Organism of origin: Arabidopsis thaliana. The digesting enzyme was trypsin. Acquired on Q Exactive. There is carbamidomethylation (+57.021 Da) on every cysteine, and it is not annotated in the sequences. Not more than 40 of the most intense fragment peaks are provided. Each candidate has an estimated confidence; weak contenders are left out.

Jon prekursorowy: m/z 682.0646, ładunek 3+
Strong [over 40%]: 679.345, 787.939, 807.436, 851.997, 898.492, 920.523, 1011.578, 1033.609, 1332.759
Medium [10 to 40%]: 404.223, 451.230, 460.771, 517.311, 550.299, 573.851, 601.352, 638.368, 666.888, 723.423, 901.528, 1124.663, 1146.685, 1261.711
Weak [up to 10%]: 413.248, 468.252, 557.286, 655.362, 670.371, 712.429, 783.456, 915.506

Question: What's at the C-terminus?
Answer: Arginine [R].

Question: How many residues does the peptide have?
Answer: A total of 17 residues.

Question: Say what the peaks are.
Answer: 451.230 (y3 +FER), 550.299 (y4 +V), 679.345 (y5 +E), 807.436 (y6 +K), 404.223 (y6++), 920.523 (y7 +L), 460.771 (y7++), 1033.609 (y8 +L), 517.311 (y8++), 1146.685 (y9 +I), 573.851 (y9++), 1261.711 (y10 +D), 1332.759 (y11 +A), 666.888 (y11++), 723.423 (y12++ +I), 787.939 (y13++ +E), 851.997 (y14++ +K), 901.528 (y15++ +V), 601.352 (y15+++), 712.429 (b6), 783.456 (b7 +A), 898.492 (b8 +D), 1011.578 (b9 +I), 1124.663 (b10 +L)

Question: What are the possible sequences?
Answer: LEVKEIADILLKEVFER
Est. probability: 99%